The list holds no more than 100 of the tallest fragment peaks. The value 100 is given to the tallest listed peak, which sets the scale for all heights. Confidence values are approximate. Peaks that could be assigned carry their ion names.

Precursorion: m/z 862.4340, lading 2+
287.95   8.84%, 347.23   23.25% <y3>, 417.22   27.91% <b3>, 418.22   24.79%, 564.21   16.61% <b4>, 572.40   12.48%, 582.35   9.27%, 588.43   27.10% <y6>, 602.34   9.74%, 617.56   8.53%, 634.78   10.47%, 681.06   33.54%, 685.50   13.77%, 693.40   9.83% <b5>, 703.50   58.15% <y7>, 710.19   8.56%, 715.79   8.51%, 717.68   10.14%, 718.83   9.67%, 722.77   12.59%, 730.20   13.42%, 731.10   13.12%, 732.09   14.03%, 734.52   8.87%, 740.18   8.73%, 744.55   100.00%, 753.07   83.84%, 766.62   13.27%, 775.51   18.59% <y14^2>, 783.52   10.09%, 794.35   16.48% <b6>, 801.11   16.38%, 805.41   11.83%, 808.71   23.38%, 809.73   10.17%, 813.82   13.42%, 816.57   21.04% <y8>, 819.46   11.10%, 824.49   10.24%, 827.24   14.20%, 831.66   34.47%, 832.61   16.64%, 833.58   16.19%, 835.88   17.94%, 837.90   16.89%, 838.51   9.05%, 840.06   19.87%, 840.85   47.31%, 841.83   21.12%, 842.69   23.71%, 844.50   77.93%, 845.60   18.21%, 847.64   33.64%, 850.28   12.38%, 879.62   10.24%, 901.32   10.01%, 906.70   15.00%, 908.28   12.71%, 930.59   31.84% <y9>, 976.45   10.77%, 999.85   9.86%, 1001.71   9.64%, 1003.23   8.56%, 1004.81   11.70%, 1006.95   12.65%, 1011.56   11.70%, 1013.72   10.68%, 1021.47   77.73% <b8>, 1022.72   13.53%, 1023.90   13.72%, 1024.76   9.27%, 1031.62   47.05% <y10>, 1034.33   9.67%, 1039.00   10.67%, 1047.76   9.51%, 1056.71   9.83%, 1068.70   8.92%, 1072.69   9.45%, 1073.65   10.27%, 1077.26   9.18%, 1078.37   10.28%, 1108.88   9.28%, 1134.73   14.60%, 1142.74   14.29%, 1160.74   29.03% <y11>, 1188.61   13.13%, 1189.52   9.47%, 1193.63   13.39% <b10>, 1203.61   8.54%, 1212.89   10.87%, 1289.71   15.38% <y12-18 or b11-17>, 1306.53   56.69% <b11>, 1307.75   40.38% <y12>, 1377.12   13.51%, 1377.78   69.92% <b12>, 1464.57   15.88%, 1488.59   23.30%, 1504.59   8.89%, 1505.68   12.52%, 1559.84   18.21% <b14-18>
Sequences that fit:
  [Carbamyl]-MLEFETNIDGLASIK (90%)
Explained intensity: 32% | Bonds covered: 11 of 14 | From protein: Cell division protein FtsZ (ftsZ, P17865) | Protein positions: 1-15 | Neutral mass: 1722.853 Da

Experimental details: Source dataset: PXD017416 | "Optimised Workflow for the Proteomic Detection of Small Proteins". The origin of the sample is Bacillus subtilis subsp. subtilis str. 168. Sample details: strain: 168 trp+; material: cells; extract: Lys-C digest; method: LTQ Orbitrap Elite, CID. Frag. method: CID. Fragment m/z values are accurate only to about 0.5.